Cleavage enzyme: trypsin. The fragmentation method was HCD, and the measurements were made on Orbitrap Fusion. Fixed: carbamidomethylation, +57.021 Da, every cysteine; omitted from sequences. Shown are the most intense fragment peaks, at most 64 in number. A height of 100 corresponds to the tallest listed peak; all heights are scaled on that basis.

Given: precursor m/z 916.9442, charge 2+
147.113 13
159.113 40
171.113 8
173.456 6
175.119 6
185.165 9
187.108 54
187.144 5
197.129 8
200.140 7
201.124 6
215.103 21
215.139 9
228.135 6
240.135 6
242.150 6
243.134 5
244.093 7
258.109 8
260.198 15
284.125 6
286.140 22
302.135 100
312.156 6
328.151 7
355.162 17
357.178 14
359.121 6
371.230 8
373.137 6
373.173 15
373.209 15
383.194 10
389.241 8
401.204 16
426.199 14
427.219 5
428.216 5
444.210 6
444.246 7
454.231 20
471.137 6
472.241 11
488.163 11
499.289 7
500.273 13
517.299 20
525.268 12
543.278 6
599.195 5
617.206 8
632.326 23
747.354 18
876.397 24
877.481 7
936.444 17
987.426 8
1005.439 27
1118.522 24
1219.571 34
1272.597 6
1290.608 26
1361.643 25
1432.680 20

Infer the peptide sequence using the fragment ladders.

The precursor ion (m/z 916.9442, charge 2+) has a neutral mass of 1831.874 Da.

y ions, from the C-terminus, starting at water plus a proton (19.018):
y1 147.113: +128.095 = K
y2 260.198: +113.085 = L/I
y3 389.241: +129.043 = E
y4 517.299: +128.058 = Q
y5 632.326: +115.027 = D
y6 747.354: +115.028 = D
y7 876.397: +129.043 = E
y8 1005.439: +129.042 = E
y9 1118.522: +113.083 = L/I
y10 1219.571: +101.049 = T
y11 1290.608: +71.037 = A
y12 1361.643: +71.035 = A
y13 1432.680: +71.037 = A
Step from the final y ion to the whole peptide (MH+): 400.20 = an unread stretch

b series, read from the N-terminus, starting from a proton (1.007):
b2 187.108: +186.101 = a gap that fits S + V (order open)
b3 302.135: +115.027 = D
b4 401.204: +99.069 = V
b5 472.241: +71.037 = A
b6 543.278: +71.037 = A

What the steps support is <gap 186.101>DVAAATLEEDDQELK; they leave the rest open. Any L could be I.

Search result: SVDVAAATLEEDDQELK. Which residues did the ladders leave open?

Gap 186.101 -> SV (186.100)
Calculated mass 1831.869 Da; observed 1831.874 Da.

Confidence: 0.99
Identified fragments: {"y1": 147.113, "y2": 260.198, "y3": 389.241, "y4": 517.299, "y5": 632.326, "y6": 747.354, "y7": 876.397, "y8": 1005.439, "y9": 1118.522, "y10": 1219.571, "y11": 1290.608, "y12": 1361.643, "y13": 1432.680, "b2": 187.108, "b3": 302.135, "b4": 401.204, "b5": 472.241, "b6": 543.278, "y3-H2O": 371.230, "y4-H2O": 499.289, "y4-NH3": 500.273, "y8-H2O": 987.426, "y11-H2O": 1272.597, "b3-H2O": 284.125, "b4-H2O": 383.194, "b5-H2O": 454.231, "b6-H2O": 525.268, "a2": 159.113, "a4": 373.209, "a5": 444.246, "internal-VA": 171.113, "internal-TL-CO": 187.144, "internal-TL-H2O": 197.129, "internal-VD": 215.103, "internal-TL": 215.139, "internal-VAA": 242.150, "internal-LE": 243.134, "internal-DQ": 244.093, "internal-QE": 258.109, "internal-DVA": 286.140, "internal-DVAA": 357.178, "internal-DDQ": 359.121, "internal-DQE": 373.137, "internal-EDDQ": 488.163}